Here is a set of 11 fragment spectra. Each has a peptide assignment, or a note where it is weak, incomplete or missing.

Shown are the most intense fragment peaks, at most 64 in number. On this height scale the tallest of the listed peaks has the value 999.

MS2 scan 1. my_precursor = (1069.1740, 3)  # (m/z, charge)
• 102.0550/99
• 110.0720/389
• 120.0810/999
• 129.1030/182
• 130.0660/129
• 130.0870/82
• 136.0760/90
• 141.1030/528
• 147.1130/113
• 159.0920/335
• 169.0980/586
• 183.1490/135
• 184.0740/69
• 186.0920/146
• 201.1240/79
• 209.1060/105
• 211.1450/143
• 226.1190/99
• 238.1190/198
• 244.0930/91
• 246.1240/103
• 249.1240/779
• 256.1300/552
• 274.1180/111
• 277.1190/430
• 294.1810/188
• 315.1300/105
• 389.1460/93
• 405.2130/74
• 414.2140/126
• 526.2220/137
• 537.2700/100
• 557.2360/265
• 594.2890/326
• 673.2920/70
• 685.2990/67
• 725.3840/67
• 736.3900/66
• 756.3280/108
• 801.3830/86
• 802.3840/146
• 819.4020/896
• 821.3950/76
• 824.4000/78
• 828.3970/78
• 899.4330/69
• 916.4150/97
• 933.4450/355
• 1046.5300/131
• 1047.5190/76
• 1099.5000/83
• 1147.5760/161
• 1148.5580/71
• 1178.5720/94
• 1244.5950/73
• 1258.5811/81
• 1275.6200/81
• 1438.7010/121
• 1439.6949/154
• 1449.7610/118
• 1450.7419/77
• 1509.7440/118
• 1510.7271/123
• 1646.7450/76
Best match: FEPASWDQALTEIAHAYQTLNPQGNEFK [90%]
PTMs: none; Share of listed intensity explained: 77%; Order not fixed by the main ion series: F1-E2, P3-H15, Y17-Q18, P22-Q23, N25-E26
What each peak is:
147.1130: y1
294.1810: y2
537.2700: y4
594.2890: y5
819.4020: y7
933.4450: y8
1046.5300: y9
1147.5760: y10
1438.7010: y12
1509.7440: y13
277.1190: b2
129.1030: y1-H2O
130.0870: y1-NH3
405.2130: y3-H2O
916.4150: y8-NH3
249.1240: a2
141.1030: PA-CO internal
169.0980: PA internal
209.1060: AH internal
226.1190: PQ internal
238.1190: PAS-H2O internal
244.0930: DQ internal
246.1240: SW-CO internal
256.1300: PAS internal
274.1180: SW internal
315.1300: DQA internal
389.1460: SWD internal
557.2360: PASWD internal
673.2920: PQGNEF internal
685.2990: PASWDQ internal
102.0550: imm(E)
110.0720: imm(H)
120.0810: imm(F)
136.0760: imm(Y)
159.0920: imm(W)
1439.6949: y12 isotope

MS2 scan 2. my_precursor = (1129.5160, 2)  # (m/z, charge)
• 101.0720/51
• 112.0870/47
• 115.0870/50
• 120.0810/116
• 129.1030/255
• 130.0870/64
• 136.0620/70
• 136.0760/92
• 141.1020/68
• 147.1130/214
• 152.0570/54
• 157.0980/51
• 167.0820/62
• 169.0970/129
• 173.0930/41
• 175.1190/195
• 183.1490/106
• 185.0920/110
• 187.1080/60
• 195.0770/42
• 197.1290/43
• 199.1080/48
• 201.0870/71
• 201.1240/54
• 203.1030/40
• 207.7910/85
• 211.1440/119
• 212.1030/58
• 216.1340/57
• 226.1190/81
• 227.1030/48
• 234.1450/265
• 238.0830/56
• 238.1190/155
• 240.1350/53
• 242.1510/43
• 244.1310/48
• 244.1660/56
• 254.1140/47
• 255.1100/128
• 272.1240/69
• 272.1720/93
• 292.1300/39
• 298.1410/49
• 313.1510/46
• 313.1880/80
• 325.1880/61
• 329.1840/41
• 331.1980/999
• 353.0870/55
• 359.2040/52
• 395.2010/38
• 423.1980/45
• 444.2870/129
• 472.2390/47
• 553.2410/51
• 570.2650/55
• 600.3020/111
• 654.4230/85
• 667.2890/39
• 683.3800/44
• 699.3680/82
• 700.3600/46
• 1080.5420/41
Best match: NAS[Phospho]PAFNNAMYQTNPIIPSK [85%]; NASPAFNNAMYQT[Phospho]NPIIPSK [5%]
PTMs: phosphorylation on S3; Share of listed intensity explained: 61%; Order not fixed by the main ion series: N1-S3, P4-N14, P15-I16
What each peak is under the best match:
147.1130: y1
234.1450: y2
331.1980: y3
444.2870: y4
654.4230: y6
353.0870: b3
129.1030: y1-H2O
130.0870: y1-NH3
216.1340: y2-H2O
313.1880: y3-H2O
255.1100: b3-H3PO4
423.1980: b5-H3PO4
570.2650: b6-H3PO4
1080.5420: parent-H3PO4^2
141.1020: PA-CO internal
157.0980: PS-CO internal
167.0820: PS-H2O internal
169.0970: PA internal
183.1490: PI-CO internal
185.0920: PS internal
211.1440: PI internal
212.1030: NP internal
292.1300: YQ internal
313.1510: TNP internal
325.1880: NPI internal
101.0720: imm(Q)
120.0810: imm(F)
136.0760: imm(Y)

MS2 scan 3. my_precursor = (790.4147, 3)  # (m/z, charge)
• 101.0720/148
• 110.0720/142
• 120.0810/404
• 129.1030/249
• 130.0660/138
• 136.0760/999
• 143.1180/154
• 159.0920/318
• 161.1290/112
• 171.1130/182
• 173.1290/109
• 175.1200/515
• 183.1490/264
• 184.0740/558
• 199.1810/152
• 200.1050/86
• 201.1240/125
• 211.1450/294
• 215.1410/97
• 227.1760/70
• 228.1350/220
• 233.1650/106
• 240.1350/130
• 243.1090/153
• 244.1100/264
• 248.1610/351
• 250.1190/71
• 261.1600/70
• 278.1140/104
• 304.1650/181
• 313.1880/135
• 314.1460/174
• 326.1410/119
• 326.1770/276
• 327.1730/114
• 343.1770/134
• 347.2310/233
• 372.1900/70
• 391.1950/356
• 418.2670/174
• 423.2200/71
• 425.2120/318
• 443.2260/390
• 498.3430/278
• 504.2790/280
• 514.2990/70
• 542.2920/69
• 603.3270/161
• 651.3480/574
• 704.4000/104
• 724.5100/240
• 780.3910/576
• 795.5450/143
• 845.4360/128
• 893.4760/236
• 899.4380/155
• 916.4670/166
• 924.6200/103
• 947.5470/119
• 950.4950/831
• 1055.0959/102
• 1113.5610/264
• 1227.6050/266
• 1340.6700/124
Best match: WGVFLNQAIINYGLEFLSER [99%]
PTMs: none; Share of listed intensity explained: 64%; Order not fixed by the main ion series: W1-G2, F4-L5, N6-Q7
What each peak is:
175.1200: y1
304.1650: y2
391.1950: y3
504.2790: y4
651.3480: y5
326.1770: y5^2
780.3910: y6
893.4760: y7
950.4950: y8
1113.5610: y9
1227.6050: y10
244.1100: b2
343.1770: b3
603.3270: b5
845.4360: b7
916.4670: b8
899.4380: b8-NH3
143.1180: GL-CO internal
171.1130: GL internal
173.1290: LS-CO internal
199.1810: II-CO internal
200.1050: QA internal
201.1240: LS internal
227.1760: II internal
228.1350: LN internal
233.1650: FL-CO internal
243.1090: NQ internal
250.1190: NY-CO internal
261.1600: FL internal
278.1140: NY internal
313.1880: QAI internal
314.1460: NQA internal
101.0720: imm(Q)
120.0810: imm(F)
136.0760: imm(Y)
159.0920: imm(W)

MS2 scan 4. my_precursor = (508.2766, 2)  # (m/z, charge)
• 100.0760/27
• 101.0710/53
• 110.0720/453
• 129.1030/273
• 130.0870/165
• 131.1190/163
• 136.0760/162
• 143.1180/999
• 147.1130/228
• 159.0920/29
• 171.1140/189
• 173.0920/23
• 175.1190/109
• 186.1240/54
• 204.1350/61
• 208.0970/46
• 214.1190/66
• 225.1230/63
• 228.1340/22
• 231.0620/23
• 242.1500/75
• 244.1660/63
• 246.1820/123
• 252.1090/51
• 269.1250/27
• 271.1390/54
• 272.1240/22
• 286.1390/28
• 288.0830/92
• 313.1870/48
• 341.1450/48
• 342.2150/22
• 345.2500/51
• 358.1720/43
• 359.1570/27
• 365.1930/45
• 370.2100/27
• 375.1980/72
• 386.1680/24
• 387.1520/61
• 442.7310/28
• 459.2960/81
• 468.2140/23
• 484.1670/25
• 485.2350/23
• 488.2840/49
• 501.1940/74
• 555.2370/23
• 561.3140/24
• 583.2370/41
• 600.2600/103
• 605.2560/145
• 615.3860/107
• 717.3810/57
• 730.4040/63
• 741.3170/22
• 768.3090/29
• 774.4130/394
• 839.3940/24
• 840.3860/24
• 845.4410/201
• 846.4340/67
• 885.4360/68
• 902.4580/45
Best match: AVDDGVNVVK [99%]
PTMs: none; Share of listed intensity explained: 48%; Order not fixed by the main ion series: A1-V2, G5-V6
What each peak is:
147.1130: y1
246.1820: y2
345.2500: y3
459.2960: y4
615.3860: y6
730.4040: y7
845.4410: y8
171.1140: b2
286.1390: b3
129.1030: y1-H2O
130.0870: y1-NH3
143.1180: a2
271.1390: GVN internal
272.1240: DGV internal
288.0830: DDG internal
313.1870: VNV internal
370.2100: GVNV internal
386.1680: DGVN internal
387.1520: VDDG internal

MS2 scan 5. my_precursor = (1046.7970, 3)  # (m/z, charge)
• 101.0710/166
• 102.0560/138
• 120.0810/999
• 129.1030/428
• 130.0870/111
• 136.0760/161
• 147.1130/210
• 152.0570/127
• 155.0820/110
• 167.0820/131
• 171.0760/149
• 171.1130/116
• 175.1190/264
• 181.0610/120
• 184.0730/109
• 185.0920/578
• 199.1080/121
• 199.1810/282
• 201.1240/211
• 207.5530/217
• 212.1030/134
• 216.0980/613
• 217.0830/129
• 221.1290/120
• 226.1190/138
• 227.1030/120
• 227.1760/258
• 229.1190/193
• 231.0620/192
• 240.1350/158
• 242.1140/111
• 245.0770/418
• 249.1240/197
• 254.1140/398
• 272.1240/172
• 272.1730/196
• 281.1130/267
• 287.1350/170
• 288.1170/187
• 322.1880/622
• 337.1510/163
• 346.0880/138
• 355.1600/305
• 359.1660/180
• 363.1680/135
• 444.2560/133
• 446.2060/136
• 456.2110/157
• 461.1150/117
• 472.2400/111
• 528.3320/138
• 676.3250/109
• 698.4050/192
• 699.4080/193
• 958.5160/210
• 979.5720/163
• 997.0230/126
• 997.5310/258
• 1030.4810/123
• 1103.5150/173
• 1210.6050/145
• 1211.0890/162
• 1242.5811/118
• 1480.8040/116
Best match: [Acetyl]-AASTTT[Phospho]PTATTRPFFTM[Oxidation]NPTTTEHDFR [35%]; [Acetyl]-AAST[Phospho]TTPTATTRPFFTM[Oxidation]NPTTTEHDFR [10%]; [Acetyl]-AASTT[Phospho]TPTATTRPFFTM[Oxidation]NPTTTEHDFR [5%]
What each peak is under the best match:
175.1190: y1
322.1880: y2
1103.5150: y9
1242.5811: y21^2
185.0920: b2
272.1240: b3
167.0820: b2-H2O
254.1140: b3-H2O
355.1600: b4-H2O
456.2110: b5-H2O
472.2400: PTATT internal
102.0560: imm(E)
120.0810: imm(F)

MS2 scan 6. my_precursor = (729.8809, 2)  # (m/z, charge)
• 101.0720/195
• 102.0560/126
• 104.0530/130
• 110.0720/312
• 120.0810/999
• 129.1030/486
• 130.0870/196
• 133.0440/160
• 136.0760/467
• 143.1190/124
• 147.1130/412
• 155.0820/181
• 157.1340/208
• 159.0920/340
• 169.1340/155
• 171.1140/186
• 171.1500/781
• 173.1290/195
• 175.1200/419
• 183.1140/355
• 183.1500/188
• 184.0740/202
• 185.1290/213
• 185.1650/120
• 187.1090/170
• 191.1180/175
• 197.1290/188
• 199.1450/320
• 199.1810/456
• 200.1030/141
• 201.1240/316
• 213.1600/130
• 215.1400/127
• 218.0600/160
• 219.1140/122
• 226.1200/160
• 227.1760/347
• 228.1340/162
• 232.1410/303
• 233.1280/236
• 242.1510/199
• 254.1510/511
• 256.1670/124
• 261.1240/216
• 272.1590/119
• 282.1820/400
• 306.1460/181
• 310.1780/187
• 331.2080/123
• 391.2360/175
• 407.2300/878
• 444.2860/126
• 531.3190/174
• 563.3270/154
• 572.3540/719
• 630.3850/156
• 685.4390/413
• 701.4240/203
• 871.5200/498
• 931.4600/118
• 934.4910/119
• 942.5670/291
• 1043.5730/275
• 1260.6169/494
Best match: VVGC[Carbamidomethyl]GDWLGALVGR [99%]
PTMs: carbamidomethylation on C4; Share of listed intensity explained: 30%; Order not fixed by the main ion series: G5-D6, G9-L11
What each peak is:
175.1200: y1
232.1410: y2
331.2080: y3
572.3540: y6
685.4390: y7
871.5200: y8
1043.5730: y10
1260.6169: y12
199.1450: b2
256.1670: b3
171.1500: a2
242.1510: LGA internal
133.0440: imm(C(cam))
159.0920: imm(W)

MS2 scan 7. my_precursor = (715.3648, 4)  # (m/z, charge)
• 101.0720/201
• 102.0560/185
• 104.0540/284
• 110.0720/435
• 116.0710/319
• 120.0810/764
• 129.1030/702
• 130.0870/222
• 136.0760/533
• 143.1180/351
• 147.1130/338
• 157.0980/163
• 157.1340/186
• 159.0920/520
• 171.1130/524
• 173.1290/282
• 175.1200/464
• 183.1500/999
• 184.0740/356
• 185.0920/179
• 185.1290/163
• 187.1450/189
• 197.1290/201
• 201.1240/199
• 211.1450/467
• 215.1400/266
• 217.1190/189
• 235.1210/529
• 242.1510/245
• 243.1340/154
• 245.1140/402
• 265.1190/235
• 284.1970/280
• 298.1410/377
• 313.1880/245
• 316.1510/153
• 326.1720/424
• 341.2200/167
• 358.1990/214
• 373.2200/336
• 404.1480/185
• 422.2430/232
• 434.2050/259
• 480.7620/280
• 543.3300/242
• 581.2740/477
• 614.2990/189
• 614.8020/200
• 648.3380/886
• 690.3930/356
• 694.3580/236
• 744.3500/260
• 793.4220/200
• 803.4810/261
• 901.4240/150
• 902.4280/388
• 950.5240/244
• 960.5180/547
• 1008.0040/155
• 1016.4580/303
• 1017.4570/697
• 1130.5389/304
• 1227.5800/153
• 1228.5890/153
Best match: LGLATELM[Oxidation]PHFSVAWNDPSKPEAGFK [60%]
What each peak is:
147.1130: y1
422.2430: y4
648.3380: y6
960.5180: y9
480.7620: y9^2
171.1130: b2
284.1970: b3
129.1030: y1-H2O
130.0870: y1-NH3
143.1180: a2
242.1510: GLA internal
298.1410: PEA internal
313.1880: PSK internal
102.0560: imm(E)
104.0540: imm(M)
110.0720: imm(H)
120.0810: imm(F)
159.0920: imm(W)

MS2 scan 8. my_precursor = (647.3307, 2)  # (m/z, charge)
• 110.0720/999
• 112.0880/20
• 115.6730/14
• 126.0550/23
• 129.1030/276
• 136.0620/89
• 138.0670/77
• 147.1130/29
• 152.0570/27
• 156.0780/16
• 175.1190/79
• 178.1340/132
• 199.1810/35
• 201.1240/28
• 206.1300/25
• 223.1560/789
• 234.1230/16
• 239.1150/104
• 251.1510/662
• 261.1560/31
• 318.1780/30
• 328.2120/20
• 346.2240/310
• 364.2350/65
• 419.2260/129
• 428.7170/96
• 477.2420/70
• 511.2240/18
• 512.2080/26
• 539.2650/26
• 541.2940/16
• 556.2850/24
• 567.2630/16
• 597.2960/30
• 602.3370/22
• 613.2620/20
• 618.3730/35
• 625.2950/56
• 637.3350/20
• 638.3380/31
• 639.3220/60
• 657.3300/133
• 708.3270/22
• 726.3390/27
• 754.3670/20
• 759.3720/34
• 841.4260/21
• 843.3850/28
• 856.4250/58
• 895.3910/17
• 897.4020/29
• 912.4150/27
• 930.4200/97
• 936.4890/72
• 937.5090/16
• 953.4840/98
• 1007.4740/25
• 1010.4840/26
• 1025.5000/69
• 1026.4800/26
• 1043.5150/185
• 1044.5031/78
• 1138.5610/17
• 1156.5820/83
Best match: HLISADTHTGNK [99%]
PTMs: none; Share of listed intensity explained: 69%; Order not fixed by the main ion series: H1-L2, S4-D6
What each peak is:
147.1130: y1
261.1560: y2
318.1780: y3
419.2260: y4
556.2850: y5
657.3300: y6
1043.5150: y10
251.1510: b2
364.2350: b3
637.3350: b6
129.1030: y1-H2O
639.3220: y6-H2O
912.4150: y9-H2O
1025.5000: y10-H2O
1026.4800: y10-NH3
346.2240: b3-H2O
223.1560: a2
201.1240: IS internal
239.1150: TH internal
110.0720: imm(H)

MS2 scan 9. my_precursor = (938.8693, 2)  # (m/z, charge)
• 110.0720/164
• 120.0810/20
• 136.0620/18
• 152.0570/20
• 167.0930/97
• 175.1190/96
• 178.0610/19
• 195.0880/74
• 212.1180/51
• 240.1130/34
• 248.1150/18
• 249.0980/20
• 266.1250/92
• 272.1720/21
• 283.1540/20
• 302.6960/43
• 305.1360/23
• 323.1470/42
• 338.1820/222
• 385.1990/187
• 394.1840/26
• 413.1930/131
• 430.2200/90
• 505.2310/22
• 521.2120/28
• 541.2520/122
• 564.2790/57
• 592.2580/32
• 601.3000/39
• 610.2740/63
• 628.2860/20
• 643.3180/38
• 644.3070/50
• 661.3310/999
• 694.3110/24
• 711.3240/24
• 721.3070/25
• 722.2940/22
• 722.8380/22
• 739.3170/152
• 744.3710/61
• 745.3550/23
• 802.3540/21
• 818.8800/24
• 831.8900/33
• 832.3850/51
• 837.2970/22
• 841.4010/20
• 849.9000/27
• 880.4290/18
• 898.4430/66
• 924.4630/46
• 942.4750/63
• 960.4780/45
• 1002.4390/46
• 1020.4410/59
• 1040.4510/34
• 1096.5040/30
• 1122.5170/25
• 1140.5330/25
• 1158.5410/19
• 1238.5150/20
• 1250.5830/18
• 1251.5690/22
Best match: FAGHQS[Phospho]EPTT[Phospho]PPEYR [95%]
PTMs: phosphorylation on S6 and phosphorylation on T10; Share of listed intensity explained: 69%; Order not fixed by the main ion series: F1-H4, S6-E7, P8-T10, P12-E13
What each peak is:
175.1190: y1
338.1820: y2
564.2790: y4
661.3310: y5
1040.4510: y8
413.1930: b4
541.2520: b5
837.2970: b7
643.3180: y5-H2O
644.3070: y5-NH3
744.3710: y6-H3PO4
942.4750: y8-H3PO4
1238.5150: y10-H3PO4
610.2740: b6-H3PO4
739.3170: b7-H3PO4
385.1990: a4
167.0930: GH-CO internal
195.0880: GH internal
266.1250: HQ internal
323.1470: GHQ internal
394.1840: AGHQ internal
110.0720: imm(H)
120.0810: imm(F)

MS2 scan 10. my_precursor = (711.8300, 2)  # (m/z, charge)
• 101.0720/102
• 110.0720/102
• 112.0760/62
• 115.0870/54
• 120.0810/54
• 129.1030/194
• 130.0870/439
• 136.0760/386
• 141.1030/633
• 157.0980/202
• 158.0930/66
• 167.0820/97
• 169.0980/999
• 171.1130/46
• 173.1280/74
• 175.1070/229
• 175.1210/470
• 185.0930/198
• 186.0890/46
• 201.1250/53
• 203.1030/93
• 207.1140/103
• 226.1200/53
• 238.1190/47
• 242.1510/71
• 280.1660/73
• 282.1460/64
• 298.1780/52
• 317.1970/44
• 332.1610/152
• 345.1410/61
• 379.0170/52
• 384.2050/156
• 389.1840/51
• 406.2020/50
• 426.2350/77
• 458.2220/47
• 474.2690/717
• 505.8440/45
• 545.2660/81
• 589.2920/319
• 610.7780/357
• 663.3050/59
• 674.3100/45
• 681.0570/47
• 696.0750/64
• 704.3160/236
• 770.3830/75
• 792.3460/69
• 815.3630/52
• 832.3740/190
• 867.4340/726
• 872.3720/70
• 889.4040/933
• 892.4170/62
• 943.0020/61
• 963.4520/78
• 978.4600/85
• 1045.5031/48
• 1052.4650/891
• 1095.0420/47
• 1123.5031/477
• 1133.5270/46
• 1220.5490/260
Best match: TTPAYGQDDGIER [99%]
PTMs: none; Share of listed intensity explained: 68%; Order not fixed by the main ion series: G10-E12
What each peak is:
175.1210: y1
474.2690: y4
589.2920: y5
704.3160: y6
832.3740: y7
889.4040: y8
1052.4650: y9
1123.5031: y10
1220.5490: y11
610.7780: y11^2
203.1030: b2
158.0930: y1-NH3
815.3630: y7-NH3
872.3720: y8-NH3
185.0930: b2-H2O
282.1460: b3-H2O
175.1070: a2
141.1030: PA-CO internal
169.0980: PA internal
171.1130: GI internal
186.0890: GQ internal
332.1610: PAY internal
389.1840: PAYG internal
101.0720: imm(Q)
136.0760: imm(Y)

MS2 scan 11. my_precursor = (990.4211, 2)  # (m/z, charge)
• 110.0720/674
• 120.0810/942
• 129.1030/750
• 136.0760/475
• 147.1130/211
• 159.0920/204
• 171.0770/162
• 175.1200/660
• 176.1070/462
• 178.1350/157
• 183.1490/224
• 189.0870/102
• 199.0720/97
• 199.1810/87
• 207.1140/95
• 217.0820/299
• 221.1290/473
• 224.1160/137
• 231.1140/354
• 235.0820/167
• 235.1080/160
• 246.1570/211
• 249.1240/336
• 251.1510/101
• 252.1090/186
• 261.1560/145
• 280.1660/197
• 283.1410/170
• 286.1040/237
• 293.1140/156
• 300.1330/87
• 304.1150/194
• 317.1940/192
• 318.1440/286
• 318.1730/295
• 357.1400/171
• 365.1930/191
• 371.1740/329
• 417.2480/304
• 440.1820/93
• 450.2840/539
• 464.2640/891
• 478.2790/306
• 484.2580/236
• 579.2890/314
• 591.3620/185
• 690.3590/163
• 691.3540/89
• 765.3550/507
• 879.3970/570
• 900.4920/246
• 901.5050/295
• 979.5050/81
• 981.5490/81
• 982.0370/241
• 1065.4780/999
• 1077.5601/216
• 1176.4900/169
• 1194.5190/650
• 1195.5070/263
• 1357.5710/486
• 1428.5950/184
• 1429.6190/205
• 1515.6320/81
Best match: FTSESAYEWNGEDFAAR [99%]
PTMs: none; Share of listed intensity explained: 51%; Order not fixed by the main ion series: F1-T2, S3-Y7, G11-E12
What each peak is:
175.1200: y1
246.1570: y2
317.1940: y3
464.2640: y4
579.2890: y5
765.3550: y7
879.3970: y8
1065.4780: y9
1194.5190: y10
249.1240: b2
231.1140: b2-H2O
318.1440: b3-H2O
221.1290: a2
171.0770: TS-H2O internal
189.0870: TS internal
199.0720: SE-H2O internal
207.1140: AY-CO internal
217.0820: SE internal
235.1080: AY internal
286.1040: SES-H2O internal
293.1140: YE internal
304.1150: SES internal
120.0810: imm(F)
136.0760: imm(Y)
159.0920: imm(W)

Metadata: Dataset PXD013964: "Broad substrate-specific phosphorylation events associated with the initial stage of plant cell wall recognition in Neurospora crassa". The sample originates from Neurospora crassa. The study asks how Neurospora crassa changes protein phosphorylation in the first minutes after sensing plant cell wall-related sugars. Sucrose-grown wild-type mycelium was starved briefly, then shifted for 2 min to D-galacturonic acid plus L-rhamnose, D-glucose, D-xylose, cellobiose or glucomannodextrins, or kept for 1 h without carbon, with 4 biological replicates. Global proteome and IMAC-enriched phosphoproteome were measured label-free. Mycelia lysed, reduced, alkylated, trypsin digested, C18 desalted; 200 µg peptides enriched for phosphopeptides by Fe3+-NTA IMAC; label-free LC-MS/MS on Q Exactive (HF) for global and phospho-proteome. Enzymatic digestion was performed using trypsin.